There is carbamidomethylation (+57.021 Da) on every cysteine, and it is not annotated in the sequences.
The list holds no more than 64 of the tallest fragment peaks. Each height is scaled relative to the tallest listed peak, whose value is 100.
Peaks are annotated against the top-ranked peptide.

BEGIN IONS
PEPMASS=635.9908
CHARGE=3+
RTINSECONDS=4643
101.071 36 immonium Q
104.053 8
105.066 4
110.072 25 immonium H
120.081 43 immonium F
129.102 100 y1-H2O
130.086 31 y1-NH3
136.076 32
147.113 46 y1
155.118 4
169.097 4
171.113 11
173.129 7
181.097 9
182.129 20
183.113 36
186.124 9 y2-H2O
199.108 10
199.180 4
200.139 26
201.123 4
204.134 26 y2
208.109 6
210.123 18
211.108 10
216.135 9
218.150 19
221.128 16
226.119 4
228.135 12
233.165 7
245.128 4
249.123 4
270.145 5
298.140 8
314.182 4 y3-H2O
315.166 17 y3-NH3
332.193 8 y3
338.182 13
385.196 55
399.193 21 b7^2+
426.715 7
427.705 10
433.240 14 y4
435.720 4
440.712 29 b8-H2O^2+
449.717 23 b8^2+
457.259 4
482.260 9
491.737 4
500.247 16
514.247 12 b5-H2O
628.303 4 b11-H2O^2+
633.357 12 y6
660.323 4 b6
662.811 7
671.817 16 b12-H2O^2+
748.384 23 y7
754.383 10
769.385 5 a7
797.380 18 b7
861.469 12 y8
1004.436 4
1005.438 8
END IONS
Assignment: GGNFRQHTFIDSLTQGK (99%)
Modifications: none | Calculated mass: 1904.9493 Da | Precursor mass error: +0.7 ppm | Explained intensity: 54% | Protein match: Cytochrome P450 20A1 (Cyp20a1, Q8BKE6) | Residues: 244-260 | Observed mass: 1904.951 Da | Residues whose order the peaks leave open: G1-Q6, S12-L13

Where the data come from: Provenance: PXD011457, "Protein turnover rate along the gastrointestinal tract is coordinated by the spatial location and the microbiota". Derived from Mus musculus. Recorded for this sample: fraction: SAX fraction pH 11. Peptides were generated by digestion with trypsin. Fragmentation method: HCD.